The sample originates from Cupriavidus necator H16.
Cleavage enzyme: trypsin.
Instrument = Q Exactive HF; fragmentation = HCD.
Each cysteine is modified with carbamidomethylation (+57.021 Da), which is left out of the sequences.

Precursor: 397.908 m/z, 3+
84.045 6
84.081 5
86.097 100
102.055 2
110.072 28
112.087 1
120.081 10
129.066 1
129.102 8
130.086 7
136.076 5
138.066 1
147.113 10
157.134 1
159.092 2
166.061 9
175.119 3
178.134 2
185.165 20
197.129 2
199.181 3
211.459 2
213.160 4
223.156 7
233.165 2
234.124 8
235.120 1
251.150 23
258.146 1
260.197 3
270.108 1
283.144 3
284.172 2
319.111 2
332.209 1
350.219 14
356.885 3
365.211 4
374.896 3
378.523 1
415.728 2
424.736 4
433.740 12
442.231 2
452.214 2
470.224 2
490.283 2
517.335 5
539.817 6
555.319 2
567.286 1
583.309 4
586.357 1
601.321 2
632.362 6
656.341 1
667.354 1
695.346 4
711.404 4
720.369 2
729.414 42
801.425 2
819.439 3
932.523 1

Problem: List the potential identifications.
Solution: IVLHPN[Deamidated]GSLLK
Confidence: 99%
Next best: -

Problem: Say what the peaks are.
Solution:
86.10 imm L/I
729.41 y7
110.07 imm H
251.15 int LH
185.17 a2
350.22 int VLH
433.74 y8 2+
147.11 y1
129.10 y1-H2O
223.16 int LH-CO
130.09 y1-NH3
539.82 y10 2+
632.36 y6
84.08 imm K-NH3
517.34 y5
213.16 b2
365.21 y7 2+
583.31 int PN[Deamidated]GSLL
424.74 y8-H2O 2+
711.40 y7-H2O
260.20 y2
819.44 b8
470.22 int PN[Deamidated]GSL
490.28 y9 2+
801.43 b8-H2O
258.15 int GSL
235.12 int HP
932.52 b9
270.11 int PN[Deamidated]G

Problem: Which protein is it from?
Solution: C4-dicarboxylate ABC transporter substrate-binding protein (H16_A1508, Q0KBI1), residues 57 to 67.

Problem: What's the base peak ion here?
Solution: m/z 86.097 is due to imm L/I, that is, the immonium ion of leucine or isoleucine.